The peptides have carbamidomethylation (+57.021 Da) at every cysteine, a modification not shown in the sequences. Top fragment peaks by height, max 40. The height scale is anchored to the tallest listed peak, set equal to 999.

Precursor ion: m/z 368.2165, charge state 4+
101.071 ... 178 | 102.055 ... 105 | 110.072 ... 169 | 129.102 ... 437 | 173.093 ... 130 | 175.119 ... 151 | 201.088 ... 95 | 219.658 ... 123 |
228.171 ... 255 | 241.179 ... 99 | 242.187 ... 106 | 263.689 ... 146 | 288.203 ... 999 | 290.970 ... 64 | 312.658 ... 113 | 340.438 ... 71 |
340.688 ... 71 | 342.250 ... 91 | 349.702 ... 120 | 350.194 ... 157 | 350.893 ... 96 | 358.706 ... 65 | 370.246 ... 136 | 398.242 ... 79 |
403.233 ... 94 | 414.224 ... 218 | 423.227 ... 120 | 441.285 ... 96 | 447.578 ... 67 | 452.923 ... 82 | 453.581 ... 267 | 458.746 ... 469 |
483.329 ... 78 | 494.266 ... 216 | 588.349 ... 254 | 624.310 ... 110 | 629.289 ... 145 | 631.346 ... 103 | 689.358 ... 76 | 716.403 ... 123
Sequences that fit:
1) LKQLAAEQGKDIR [99%]
Chemical formula: C63H112N20O20; Mass error: +0.5 ppm; Matched intensity: 62%; Bond coverage: 11 of 12; From protein: Electron transfer flavoprotein-ubiquinone oxidoreductase, mitochondrial (Etfdh, Q921G7); Residues: 86-98; Measured neutral mass: 1468.837 Da
Annotated peaks: y1 (175.119), y2 (288.203), y3 (403.233), y5 (588.349), y6 (716.403), y6++ (358.706), y7++ (423.227), y8++ (458.746), y9++ (494.266), y12+++ (452.923), b2 (242.187), b3 (370.246), b4 (483.329), y6-H2O++ (349.702), y6-NH3++ (350.194), y7-H2O++ (414.224), a3 (342.250), internal AE-CO (173.093), internal AE (201.088), internal KQLA (441.285), imm(Q) (101.071), imm(E) (102.055)

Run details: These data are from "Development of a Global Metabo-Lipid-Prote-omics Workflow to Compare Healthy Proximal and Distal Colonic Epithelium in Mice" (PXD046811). Origin (species): Mus musculus. The sample: genotype: wild type; health: healthy. Digestion protease: trypsin. The measurements used Q Exactive HF-X as the mass spectrometer and HCD for fragmentation.